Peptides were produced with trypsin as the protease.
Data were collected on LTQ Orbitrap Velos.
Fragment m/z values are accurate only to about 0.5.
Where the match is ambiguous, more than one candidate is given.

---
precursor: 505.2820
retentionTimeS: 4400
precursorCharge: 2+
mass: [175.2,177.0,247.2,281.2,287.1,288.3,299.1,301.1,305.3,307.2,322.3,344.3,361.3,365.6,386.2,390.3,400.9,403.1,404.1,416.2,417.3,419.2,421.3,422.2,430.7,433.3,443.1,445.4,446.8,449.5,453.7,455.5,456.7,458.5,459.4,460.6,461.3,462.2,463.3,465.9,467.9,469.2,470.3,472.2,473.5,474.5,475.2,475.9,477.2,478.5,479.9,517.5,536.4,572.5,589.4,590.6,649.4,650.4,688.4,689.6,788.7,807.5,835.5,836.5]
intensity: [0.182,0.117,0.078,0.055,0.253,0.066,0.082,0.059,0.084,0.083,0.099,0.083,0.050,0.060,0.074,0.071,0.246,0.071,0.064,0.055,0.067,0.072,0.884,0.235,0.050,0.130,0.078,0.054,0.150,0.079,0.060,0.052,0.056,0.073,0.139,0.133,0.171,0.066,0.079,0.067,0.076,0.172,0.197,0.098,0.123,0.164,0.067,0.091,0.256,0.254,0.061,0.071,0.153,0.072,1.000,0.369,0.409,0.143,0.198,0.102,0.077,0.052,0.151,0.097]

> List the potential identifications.
[+57.0215]-FRIDVFR (85%)

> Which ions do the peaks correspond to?
175.2 = y1, 322.3 = y2, 344.3 = b2-NH3, 361.3 = b2, 421.3 = y3, 422.2 = y3 M+1, 474.5 = b3, 536.4 = y4, 589.4 = b4, 649.4 = y5, 650.4 = y5 M+1, 688.4 = b5, 689.6 = b5 M+1, 807.5 = a6, 835.5 = b6, 836.5 = b6 M+1